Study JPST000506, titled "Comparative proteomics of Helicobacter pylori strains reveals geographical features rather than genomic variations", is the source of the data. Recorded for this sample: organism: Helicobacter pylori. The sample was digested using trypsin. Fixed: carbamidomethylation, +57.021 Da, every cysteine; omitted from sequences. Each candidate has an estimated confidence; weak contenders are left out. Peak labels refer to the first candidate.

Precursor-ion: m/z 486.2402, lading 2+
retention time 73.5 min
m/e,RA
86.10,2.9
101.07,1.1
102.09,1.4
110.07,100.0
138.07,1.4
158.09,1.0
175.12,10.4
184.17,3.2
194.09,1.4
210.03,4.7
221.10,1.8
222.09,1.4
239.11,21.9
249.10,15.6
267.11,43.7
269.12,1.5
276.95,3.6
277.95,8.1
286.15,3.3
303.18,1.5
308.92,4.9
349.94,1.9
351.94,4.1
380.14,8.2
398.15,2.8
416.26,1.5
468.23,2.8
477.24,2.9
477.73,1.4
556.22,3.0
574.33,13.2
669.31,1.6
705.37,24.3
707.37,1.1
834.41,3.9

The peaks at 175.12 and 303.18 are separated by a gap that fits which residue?
They sit 128.06 apart, and that matches glutamine (Q) (residue mass 128.06).

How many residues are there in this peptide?
A total of 8 residues.

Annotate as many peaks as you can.
86.10 -> L/I immonium, 101.07 -> Q immonium, 110.07 -> H immonium, 158.09 -> y1-17, 175.12 -> y1, 239.11 -> a2, 249.10 -> b2-18, 267.11 -> b2, 286.15 -> y2-17, 303.18 -> y2, 380.14 -> b3-18, 398.15 -> b3, 416.26 -> y3, 477.24 -> precursor-18(2+), 477.73 -> precursor-17(2+), 556.22 -> b5, 574.33 -> y5, 669.31 -> b6, 705.37 -> y6, 834.41 -> y7

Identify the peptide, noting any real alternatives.
HEMSAIQR
Match confidence: 0.98
Other contenders: -

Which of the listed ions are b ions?
b2, b3, b5 and b6.

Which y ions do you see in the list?
y1, y2, y3, y5, y6 and y7.

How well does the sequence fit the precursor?
Theoretical m/z = 486.2400, thus error = +0.4 ppm.

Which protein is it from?
Thioredoxin reductase (trxB, A0AAE7P8S8, Helicobacter pylori), residues 76 to 83.